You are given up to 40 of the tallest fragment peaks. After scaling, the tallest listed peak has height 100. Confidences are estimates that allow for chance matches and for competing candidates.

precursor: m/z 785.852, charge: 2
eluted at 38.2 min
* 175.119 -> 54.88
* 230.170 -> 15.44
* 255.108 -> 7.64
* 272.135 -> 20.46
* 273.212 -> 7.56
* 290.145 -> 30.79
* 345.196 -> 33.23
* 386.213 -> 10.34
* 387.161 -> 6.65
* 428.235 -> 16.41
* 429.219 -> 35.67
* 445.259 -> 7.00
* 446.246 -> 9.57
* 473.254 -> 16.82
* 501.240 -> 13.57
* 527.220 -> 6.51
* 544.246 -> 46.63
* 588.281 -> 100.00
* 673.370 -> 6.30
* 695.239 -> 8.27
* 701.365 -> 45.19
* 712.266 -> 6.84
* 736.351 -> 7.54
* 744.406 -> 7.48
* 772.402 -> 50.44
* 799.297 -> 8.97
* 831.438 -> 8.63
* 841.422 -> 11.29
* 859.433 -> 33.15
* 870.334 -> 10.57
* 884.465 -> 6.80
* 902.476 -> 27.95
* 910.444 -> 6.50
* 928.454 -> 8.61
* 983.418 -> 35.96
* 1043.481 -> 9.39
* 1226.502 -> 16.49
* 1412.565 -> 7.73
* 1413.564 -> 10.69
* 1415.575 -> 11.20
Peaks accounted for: 175.119 is y_1; 230.170 is tag ion; 272.135 is y_2-H2O; 290.145 is y_2; 345.196 is b_1; 387.161 is internal DRD; 428.235 is y_3-H2O; 429.219 is y_3-NH3; 445.259 is a_2; 446.246 is y_3; 473.254 is b_2; 544.246 is y_4-NH3; 588.281 is b_3; 673.370 is a_4; 695.239 is y_5-NH3; 701.365 is b_4; 712.266 is y_5; 744.406 is a_5; 772.402 is b_5; 799.297 is y_6; 831.438 is a_6; 841.422 is b_6-H2O; 859.433 is b_6; 870.334 is y_7; 983.418 is y_8; 1226.502 is y_10
ID: (tmt)-DQDLASC(triox)DRDR
Est. probability: 0.90
Mods: a TMT 6/10/11-plex tag on the N-terminus and trioxidation on C7
Formula: C56[13C]4H100N19[15N]O27S
Calculated mass: 1569.6892 Da
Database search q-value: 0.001
Source protein: Putative RNA-binding protein Luc7-like 2 (LUC7L2, Q9Y383)
Species: Homo sapiens
Stretches of unproven order: C7-D8

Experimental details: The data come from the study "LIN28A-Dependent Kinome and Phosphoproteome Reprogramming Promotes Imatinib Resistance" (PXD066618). Sampled organism(s): Homo sapiens. The study compares the proteome and phosphoproteome of the K562 chronic myeloid leukemia cell line with an imatinib-resistant derivative (ImR), cultured with or without imatinib, to find mediators of tyrosine kinase inhibitor resistance. Further TMT plexes compare ImR cells with LIN28A shRNA knockdown against scrambled control, and K562 cells overexpressing LIN28A against empty vector. Each run is a high-pH fraction of one multiplexed TMT-11plex pool, so conditions are mixed within each run. For digestion, trypsin was used. Fragmentation: HCD; instrument: Q Exactive Plus.